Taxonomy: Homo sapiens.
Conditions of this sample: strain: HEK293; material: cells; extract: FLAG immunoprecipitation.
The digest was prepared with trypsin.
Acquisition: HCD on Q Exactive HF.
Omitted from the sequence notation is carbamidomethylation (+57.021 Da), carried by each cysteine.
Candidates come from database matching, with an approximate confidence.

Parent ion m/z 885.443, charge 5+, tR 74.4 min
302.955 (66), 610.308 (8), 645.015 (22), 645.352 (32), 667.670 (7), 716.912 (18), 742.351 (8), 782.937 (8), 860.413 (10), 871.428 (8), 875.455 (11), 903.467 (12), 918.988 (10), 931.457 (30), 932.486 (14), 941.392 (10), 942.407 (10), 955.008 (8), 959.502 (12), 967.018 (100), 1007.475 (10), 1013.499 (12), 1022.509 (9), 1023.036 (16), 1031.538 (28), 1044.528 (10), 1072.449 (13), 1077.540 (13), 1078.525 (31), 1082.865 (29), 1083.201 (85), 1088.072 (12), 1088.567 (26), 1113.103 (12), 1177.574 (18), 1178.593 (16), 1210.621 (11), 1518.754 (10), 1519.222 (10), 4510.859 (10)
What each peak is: 716.91 (y11++); 967.02 (y16++); 645.02 (y16+++); 1031.54 (y17++); 1088.07 (y18++); 1210.62 (y20++); 1518.75 (y26++); 1082.87 (y28+++); 860.41 (b8+); 931.46 (b9+); 1078.53 (b10+); 1177.57 (b11+); 1023.04 (y17-NH3++); 645.35 (y16+++ isotope); 1083.20 (y28+++ isotope); 1088.57 (y18++ isotope)
Proposed sequence: IGYNPDTVAFVPISGWNGDNMLEPSANMPWFKGWKVTRK
Match confidence: 90%
Modified residues: none | Molecular formula: C204H300N52O55S2 | Theoretical neutral mass: 4422.1718 Da | Intensity explained: 61% | Neutral mass: 4422.179 Da | Residues whose order the peaks leave open: I1-V8, P12-I13, S14-D19, N20-M21, P24-M28, P29-K39